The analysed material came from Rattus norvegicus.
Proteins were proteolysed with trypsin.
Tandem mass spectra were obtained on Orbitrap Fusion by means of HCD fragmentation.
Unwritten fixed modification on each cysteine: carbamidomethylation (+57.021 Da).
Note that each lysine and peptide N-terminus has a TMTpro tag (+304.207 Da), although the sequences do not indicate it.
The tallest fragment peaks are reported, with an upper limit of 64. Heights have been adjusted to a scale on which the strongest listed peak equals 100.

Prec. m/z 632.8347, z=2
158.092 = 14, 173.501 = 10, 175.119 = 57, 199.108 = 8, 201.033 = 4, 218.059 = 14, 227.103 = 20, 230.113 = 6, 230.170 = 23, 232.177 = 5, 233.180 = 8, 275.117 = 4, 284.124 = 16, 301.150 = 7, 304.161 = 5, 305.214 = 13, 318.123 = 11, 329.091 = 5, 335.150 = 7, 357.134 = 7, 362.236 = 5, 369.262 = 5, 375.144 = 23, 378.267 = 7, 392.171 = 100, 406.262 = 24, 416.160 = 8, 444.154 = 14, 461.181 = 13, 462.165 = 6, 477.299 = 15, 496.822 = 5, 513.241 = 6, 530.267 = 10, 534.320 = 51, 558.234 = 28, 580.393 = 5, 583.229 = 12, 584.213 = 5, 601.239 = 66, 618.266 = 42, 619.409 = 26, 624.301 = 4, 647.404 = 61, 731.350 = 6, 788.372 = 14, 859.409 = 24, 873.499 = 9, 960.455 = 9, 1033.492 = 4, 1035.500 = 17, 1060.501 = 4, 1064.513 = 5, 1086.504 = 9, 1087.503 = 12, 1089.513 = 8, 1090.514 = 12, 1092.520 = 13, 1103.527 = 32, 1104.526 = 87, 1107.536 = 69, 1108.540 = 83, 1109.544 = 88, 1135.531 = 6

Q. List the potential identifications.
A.
  TAGLPEGCR: 99%

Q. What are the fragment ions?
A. y1-17 = 158.092 | y1 = 175.119 | int(PE-28) = 199.108 | int(GC) = 218.059 | int(PE) = 227.103 | int(PEG) = 284.124 | whole tag = 305.214 | y2-17 = 318.123 | y2 = 335.150 | y3-17 = 375.144 | a1 = 378.267 | y3 = 392.171 | b1 = 406.262 | int(PEGC) = 444.154 | b2 = 477.299 | b3 = 534.320 | y5-17 = 601.239 | y5 = 618.266 | a4 = 619.409 | b4 = 647.404 | y6 = 731.350 | y7 = 788.372 | y8 = 859.409 | b6 = 873.499

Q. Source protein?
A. Ubiquitin carboxyl-terminal hydrolase 10 (Usp10, Q3KR59), residues 236 to 244.

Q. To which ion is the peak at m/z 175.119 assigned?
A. mz=175.119; ion=y1; description=the last residue (R), charge 1+

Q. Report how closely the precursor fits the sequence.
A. The error is -1.4 ppm relative to the theoretical m/z of 632.8356.